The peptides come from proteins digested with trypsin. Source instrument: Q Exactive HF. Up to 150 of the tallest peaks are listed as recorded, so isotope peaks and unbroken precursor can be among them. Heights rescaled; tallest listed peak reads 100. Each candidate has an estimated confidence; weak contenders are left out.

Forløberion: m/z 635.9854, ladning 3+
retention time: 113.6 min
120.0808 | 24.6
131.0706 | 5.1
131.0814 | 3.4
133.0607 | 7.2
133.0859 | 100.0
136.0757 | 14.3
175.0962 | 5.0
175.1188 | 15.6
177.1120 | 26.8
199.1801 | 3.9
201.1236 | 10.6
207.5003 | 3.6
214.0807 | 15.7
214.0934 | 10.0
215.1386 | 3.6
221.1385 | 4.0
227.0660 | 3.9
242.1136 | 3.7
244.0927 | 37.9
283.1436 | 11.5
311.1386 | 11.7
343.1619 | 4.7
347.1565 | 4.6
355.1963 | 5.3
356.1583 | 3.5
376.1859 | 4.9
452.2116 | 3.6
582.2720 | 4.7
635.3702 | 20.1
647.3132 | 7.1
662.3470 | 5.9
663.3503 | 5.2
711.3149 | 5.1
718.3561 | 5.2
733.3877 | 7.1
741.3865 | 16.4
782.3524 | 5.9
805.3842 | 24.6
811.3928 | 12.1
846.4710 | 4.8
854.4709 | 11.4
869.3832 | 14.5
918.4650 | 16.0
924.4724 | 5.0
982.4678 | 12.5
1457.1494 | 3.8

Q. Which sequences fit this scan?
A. DQVNPGSLILSAEM(ox)M(ox)LR
Conf.: confident, 99%

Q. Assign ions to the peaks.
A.
175.12: y1
227.07: b2-NH3
242.11: PGS internal
244.09: b2
343.16: b3
347.16: y5-H2O^2
355.20: PGSL internal
356.16: y5^2
582.27: y4
647.31: y5-CH4SO
711.31: y5
718.36: y6-CH4SO
782.35: y6
805.38: y7-CH4SO
811.39: b8
869.38: y7
918.47: y8-CH4SO
924.47: b9
982.47: y8